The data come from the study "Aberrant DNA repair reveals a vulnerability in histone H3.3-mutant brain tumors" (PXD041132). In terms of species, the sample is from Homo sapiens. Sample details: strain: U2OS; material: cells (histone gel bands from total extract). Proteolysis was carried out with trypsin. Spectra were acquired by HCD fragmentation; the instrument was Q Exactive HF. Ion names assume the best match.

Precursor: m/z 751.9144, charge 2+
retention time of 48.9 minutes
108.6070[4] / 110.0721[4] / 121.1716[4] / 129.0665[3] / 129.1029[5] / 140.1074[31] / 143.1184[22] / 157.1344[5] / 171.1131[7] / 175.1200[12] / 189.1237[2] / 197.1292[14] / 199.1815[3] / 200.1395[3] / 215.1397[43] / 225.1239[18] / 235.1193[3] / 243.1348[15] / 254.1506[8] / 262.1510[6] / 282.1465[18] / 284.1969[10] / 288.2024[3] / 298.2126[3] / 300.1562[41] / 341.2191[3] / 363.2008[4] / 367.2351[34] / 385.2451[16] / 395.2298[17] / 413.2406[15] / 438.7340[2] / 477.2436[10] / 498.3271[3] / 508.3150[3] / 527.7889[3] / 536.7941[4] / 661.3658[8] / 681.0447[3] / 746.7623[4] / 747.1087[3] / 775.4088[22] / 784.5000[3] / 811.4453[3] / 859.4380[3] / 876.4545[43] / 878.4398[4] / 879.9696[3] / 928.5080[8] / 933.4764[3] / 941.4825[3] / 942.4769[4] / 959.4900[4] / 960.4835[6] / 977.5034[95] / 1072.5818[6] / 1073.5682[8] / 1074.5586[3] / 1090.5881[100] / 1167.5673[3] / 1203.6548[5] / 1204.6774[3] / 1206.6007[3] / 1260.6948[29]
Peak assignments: int IG-CO 143.12; int IG 171.11; y1 175.12; a2 215.14; b2-H2O 225.12; b2 243.13; y2 262.15; b3-H2O 282.15; int IGI 284.20; b3 300.16; y3 363.20; a4 385.25; b4-H2O 395.23; b4 413.24; y7++ 438.73; y4 477.24; b5-H2O 508.32; y9-H2O++ 536.79; y5 661.37; y6 775.41; y7 876.45; y8-H2O 959.49; y8-NH3 960.48; y8 977.50; y9-H2O 1072.58; y9-NH3 1073.57; y9 1090.59; y11 1260.69
Best match: EIGILTTNK[+56.0262]NTSR
Confidence: probable
Alternative assignments: none found
Chemical formula: C63H111N19O23; Calculated mass: 1501.8100 Da; Bond coverage: 11 of 12; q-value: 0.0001